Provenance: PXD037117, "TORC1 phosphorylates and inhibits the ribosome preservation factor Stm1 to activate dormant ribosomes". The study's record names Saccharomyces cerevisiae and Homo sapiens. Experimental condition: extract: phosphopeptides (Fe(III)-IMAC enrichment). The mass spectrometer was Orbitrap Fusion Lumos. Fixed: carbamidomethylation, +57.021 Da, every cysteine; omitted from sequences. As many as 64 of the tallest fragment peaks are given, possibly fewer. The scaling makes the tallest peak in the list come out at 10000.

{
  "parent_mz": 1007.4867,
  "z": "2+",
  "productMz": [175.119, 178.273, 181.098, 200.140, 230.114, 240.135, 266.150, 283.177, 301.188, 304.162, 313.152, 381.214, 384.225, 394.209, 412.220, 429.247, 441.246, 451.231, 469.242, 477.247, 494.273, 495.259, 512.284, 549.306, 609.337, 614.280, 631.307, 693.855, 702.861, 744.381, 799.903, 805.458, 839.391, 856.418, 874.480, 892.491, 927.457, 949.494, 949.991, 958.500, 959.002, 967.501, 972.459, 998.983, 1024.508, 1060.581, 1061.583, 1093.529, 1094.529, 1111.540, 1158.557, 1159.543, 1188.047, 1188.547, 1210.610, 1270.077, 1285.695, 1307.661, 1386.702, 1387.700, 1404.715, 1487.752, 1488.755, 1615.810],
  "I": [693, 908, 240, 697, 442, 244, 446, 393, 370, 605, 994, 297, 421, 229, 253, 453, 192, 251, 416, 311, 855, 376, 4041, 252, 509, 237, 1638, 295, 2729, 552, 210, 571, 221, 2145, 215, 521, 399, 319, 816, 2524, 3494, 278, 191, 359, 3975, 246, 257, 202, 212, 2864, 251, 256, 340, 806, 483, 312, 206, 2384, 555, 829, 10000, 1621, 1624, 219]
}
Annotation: 175.12 y1 | 200.14 b2 | 230.11 int TQ | 266.15 int PAP | 283.18 b3-18 | 301.19 b3 | 304.16 y2 | 381.21 int PPVS | 394.21 int PAPQ | 412.22 b4-17 | 429.25 b4 | 512.28 b5-98 | 549.31 int PPVSPA | 609.34 b6-98 | 614.28 y5-17 | 631.31 y5 | 693.86 y13-18^2 | 702.86 y13^2 | 744.38 y14-98^2 | 805.46 b8-98 | 839.39 y7-17 | 856.42 y7 | 892.49 b9-98 | 927.46 y8 | 958.50 prec-98^2 | 959.00 prec-98^2 M+1 | 972.46 b9-18 | 998.98 prec-17^2 | 1024.51 y9 | 1060.58 b11-98 | 1061.58 b11-98 M+1 | 1093.53 y10-18 | 1094.53 y10-18 M+1 | 1111.54 y10 | 1158.56 b11 | 1159.54 b11 M+1 | 1210.61 y11 | 1285.70 b13-98 | 1307.66 y12 | 1386.70 y13-18 | 1387.70 y13-17 | 1404.72 y13 | 1487.75 y14-98 | 1488.76 y14-98 M+1 | 1615.81 y15-98
Ranked matches:
1) AKTQT(ph)PPVSPAPQPTEER (prob. 99%)
Explained intensity: 86%
Bonds covered: 13 of 17
Residues whose order the peaks leave open: A1-K2, P12-Q13, P14-E16